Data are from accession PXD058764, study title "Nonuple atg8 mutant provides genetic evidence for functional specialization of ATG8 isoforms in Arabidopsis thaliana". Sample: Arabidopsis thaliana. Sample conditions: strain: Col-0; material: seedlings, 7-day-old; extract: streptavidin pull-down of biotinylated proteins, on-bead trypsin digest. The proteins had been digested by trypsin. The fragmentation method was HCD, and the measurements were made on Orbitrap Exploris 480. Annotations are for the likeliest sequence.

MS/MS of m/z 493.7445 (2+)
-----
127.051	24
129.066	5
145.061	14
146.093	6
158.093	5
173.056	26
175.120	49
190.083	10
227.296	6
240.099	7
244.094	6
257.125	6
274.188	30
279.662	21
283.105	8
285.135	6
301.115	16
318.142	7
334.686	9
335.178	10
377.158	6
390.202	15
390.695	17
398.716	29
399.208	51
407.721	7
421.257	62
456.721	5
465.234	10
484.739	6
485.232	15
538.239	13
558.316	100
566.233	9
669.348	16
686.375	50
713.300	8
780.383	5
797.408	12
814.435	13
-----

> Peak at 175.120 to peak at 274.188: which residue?
The residue matching the gap of 99.068 is valine (V), residue mass 99.068.

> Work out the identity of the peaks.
{"y1 +R": 175.120, "y2 +V": 274.188, "y3 +F": 421.257, "y4 +H": 558.316, "y4 2+": 279.662, "y5 +Q": 686.375, "y6 +Q": 814.435, "y6 2+": 407.721, "y7 2+ +D": 465.234, "b2 +GD": 173.056, "b3 +Q": 301.115, "b5 +QH": 566.233, "b6 +F": 713.300, "y1-NH3": 158.093, "y5-NH3": 669.348, "y5-NH3 2+": 335.178, "y6-NH3": 797.408, "y6-NH3 2+": 399.208, "y7-NH3 2+": 456.721, "b3-H2O": 283.105, "a2": 145.061, "a5": 538.239, "p-H2O 2+": 484.739, "p-NH3 2+": 485.232, "int(DQ)": 244.094, "int(QQ)": 257.125, "int(HF)": 285.135}

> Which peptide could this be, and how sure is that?
GDQQHFVR 99%

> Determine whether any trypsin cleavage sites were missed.
No missed sites.

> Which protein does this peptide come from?
Glucose-6-phosphate 1-dehydrogenase 5, cytoplasmic (G6PD5, Q9LK23), residues 449 to 456; number of other genes with the same peptide: 4.

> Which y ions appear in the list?
y1, y2, y3, y4, y5, y6 and y7.